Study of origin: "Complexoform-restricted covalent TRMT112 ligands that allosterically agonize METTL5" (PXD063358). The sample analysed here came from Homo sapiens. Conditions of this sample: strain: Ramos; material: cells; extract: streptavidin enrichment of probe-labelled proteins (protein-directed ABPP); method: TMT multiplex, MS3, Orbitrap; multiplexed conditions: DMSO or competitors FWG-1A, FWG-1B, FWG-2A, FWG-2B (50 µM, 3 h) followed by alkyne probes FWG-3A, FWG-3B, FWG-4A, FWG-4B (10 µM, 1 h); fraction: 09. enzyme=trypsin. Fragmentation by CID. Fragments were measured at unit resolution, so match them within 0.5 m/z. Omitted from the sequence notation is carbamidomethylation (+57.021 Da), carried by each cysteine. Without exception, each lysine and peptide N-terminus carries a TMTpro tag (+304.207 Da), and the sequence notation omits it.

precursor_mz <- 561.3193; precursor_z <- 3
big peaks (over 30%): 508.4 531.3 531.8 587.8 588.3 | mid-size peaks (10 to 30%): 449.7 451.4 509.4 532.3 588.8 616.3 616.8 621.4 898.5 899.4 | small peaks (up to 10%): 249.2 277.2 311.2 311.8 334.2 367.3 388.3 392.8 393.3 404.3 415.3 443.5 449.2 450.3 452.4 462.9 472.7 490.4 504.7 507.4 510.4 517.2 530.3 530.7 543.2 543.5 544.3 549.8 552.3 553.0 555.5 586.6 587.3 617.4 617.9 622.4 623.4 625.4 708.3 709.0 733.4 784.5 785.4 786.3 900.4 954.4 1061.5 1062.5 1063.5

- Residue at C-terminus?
  Lysine, written K.

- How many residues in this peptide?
  A total of 9 residues.

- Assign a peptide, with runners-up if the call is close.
  #1 EYGMIYLGK (99%)

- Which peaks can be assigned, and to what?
  451.4 is y1; 508.4 is y2; 621.4 is y3; 311.2 is y3^2; 784.5 is y4; 392.8 is y4^2; 785.4 is b4; 898.5 is b5; 1061.5 is b6; 531.3 is b6^2; 588.3 is b7^2; 616.3 is b8^2; 490.4 is y2-H2O; 449.7 is b5^2 or y5^2; 452.4 is y1 13C; 509.4 is y2 13C; 622.4 is y3 13C; 786.3 is b4 13C; 899.4 is b5 13C; 1062.5 is b6 13C

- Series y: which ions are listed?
  y1, y2, y3 and y4.